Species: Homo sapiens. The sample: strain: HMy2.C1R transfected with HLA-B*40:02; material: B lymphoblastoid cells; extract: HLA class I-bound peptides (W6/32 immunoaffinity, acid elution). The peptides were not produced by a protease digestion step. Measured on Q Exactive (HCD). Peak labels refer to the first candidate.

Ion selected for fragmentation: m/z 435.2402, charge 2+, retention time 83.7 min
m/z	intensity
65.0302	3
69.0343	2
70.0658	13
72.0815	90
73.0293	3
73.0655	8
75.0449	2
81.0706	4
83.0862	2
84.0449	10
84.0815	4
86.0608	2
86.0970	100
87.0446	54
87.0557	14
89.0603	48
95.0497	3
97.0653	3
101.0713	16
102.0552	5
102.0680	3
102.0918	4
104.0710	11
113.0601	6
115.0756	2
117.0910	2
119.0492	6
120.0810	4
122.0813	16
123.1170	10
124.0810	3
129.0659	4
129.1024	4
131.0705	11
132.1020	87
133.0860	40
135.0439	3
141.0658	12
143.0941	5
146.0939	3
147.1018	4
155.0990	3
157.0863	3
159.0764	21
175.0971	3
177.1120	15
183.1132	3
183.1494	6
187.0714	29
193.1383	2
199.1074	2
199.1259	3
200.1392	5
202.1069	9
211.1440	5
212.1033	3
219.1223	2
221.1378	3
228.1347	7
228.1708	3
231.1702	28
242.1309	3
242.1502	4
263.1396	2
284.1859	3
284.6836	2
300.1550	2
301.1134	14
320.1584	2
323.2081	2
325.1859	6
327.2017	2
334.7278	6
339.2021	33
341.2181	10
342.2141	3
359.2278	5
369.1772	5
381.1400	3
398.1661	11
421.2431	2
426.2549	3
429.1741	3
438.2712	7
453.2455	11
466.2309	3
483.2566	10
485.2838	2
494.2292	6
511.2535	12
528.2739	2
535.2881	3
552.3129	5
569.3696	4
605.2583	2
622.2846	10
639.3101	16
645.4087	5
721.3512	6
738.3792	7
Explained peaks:
* 132.1020 = y1 +L
* 231.1702 = y2 +V
* 359.2278 = y3 +Q
* 569.3696 = y5 +PL
* 187.0714 = b2 +GE
* 301.1134 = b3 +N
* 398.1661 = b4 +P
* 511.2535 = b5 +L
* 639.3101 = b6 +Q
* 738.3792 = b7 +V
* 341.2181 = y3-H2O
* 381.1400 = b4-NH3
* 494.2292 = b5-NH3
* 622.2846 = b6-NH3
* 721.3512 = b7-NH3
* 159.0764 = a2
* 483.2566 = a5
* 183.1494 = int. PL-CO
* 200.1392 = int. QV-CO
* 211.1440 = int. PL
* 212.1033 = int. NP
* 228.1347 = int. QV
* 242.1502 = int. LQ
* 325.1859 = int. NPL
* 339.2021 = int. PLQ
* 438.2712 = int. PLQV
* 453.2455 = int. NPLQ
* 70.0658 = immonium P
* 72.0815 = immonium V
* 84.0449 = immonium E-H2O
* 86.0970 = immonium L/I
* 87.0557 = immonium N
* 101.0713 = immonium Q
* 102.0552 = immonium E
Match: GENPLQVL (99%)
Formula: C38H64N10O13 | Error: +0.5 ppm | Matched intensity: 60% | Cleavages seen: 6 of 7 | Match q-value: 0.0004 | Protein: Small ribosomal subunit protein uS7 (RPS5, P46782) | Position in protein: 105-112 | Measured neutral mass: 868.466 Da | Order not shown by the fragments: G1-E2